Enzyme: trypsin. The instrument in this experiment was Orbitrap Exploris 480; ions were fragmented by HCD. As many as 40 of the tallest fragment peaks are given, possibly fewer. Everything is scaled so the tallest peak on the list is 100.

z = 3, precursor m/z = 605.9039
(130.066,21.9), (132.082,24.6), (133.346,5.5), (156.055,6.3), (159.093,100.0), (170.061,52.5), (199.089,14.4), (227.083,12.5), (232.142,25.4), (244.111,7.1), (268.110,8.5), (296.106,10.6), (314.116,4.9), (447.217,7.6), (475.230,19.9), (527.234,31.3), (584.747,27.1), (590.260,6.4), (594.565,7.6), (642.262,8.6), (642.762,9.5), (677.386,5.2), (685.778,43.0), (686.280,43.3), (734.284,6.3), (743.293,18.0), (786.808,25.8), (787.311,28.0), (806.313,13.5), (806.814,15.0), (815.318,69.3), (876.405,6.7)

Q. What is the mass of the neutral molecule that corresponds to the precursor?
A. 1814.690 Da = 3 × (m/z − 1.00728).

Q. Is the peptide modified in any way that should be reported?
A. Yes, the following: carbamidomethylation on C8.

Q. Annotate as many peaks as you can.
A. 232.142 y2; 475.230 y4; 590.260 y5; 447.217 y7^2+; 527.234 y8^2+; 584.747 y9^2+; 642.262 y10^2+; 685.778 y11^2+; 743.293 y12^2+; 786.808 y13^2+; 815.318 y14^2+; 244.111 b2; 876.405 y7-NH3; 734.284 y12-H2O^2+; 806.313 y14-H2O^2+; 159.093 W immonium; 642.762 y10^2+ M+1; 686.280 y11^2+ M+1; 787.311 y13^2+ M+1; 806.814 y14-H2O^2+ M+1

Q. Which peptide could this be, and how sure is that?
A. WGSDSDDC[Carbamidomethyl]FRDNEGR (0.99)

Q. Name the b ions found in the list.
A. b2.

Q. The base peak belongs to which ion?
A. m/z 159.093 is labelled W immonium, which refers to the immonium ion of tryptophan.